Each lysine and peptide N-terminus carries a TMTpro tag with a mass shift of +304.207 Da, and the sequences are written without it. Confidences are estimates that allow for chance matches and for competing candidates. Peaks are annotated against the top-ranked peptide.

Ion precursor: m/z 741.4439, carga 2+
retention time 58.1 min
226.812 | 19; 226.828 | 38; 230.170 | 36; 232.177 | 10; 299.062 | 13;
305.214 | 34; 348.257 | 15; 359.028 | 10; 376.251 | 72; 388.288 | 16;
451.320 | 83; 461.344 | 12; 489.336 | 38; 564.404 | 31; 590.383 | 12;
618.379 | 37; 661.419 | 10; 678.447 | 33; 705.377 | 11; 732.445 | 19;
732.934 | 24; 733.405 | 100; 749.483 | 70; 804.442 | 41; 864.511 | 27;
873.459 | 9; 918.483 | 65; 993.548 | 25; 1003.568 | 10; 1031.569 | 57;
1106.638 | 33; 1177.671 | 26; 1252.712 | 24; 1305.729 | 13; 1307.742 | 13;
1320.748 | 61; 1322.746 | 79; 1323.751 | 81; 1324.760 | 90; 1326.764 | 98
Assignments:
y1 451.320
y2 564.404
y3 678.447
y4 749.483
y5 864.511
y6 993.548
y7 1106.638
b1 376.251
b2 489.336
b3 618.379
b4 733.405
b5 804.442
b6 918.483
b7 1031.569
y3-17 661.419
a1 348.257
a2 461.344
a3 590.383
a7 1003.568
parent-18^2 732.445
parent-17^2 732.934
tag ion 305.214
Sequences that fit:
- ALEDANLK (prob. 99%)
Modifications: only the fixed ones; Chemical formula: C53[13C]14H114N12[15N]4O20; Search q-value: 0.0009; Observed mass: 1480.873 Da; Order taken from the database: none

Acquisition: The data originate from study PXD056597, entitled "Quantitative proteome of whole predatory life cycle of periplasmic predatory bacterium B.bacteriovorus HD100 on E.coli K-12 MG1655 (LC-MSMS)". Organism: Bdellovibrio bacteriovorus HD100. Sample conditions: strain: HD100 and K-12 MG1655; material: cell pellet; genotype: wild type; medium: Ca/HEPES buffer. Peptides were generated by digestion with trypsin. Spectra from Orbitrap Fusion Lumos.